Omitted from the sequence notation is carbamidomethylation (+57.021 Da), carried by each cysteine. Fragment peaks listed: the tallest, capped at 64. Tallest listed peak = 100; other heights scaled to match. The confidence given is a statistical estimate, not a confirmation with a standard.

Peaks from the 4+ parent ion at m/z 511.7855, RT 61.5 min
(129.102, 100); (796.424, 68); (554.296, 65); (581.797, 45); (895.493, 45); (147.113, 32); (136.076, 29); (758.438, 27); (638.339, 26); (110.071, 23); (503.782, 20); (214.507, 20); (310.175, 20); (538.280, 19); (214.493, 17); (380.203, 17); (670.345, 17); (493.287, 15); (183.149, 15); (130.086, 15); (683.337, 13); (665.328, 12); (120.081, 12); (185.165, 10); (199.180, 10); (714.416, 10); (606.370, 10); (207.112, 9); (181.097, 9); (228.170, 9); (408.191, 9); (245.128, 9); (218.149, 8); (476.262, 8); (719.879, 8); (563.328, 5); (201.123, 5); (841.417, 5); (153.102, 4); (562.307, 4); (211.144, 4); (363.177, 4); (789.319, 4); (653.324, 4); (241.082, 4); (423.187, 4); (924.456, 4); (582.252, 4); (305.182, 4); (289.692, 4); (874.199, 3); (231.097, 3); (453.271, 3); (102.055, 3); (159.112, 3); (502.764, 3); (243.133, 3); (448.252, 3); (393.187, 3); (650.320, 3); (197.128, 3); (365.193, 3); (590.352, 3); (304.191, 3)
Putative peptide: KNHIIVSEVEHPATIASAK
Probability: 99%
Mods: none
Mass error: +0.8 ppm
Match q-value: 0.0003
Fragment matches: 129.102 = y1-18; 895.493 = y9; 147.113 = y1; 758.438 = y8; 110.071 = immonium H; 380.203 = b3; 670.345 = y13^2; 493.287 = b4; 130.086 = y1-17; 606.370 = b5; 218.149 = y2; 476.262 = b4-17; 719.879 = y14^2; 201.123 = y2-17; 562.307 = y11^2; 363.177 = b3-17; 305.182 = y3; 102.055 = immonium E; 448.252 = y9^2; 365.193 = int(NHI); 590.352 = y6

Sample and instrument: Sample details: organism: microbial mat metagenome (Epsilon- and Gammaproteobacteria); material: filamentous microbial biofilm; setting: shallow-water marine gas vent, about 3 m depth; extract: total protein, Laemmli buffer and urea, in-gel trypsin digest; method: label-free nanoLC-MS/MS, C18, Q Exactive HF, data-dependent acquisition. Protease for the digest: trypsin.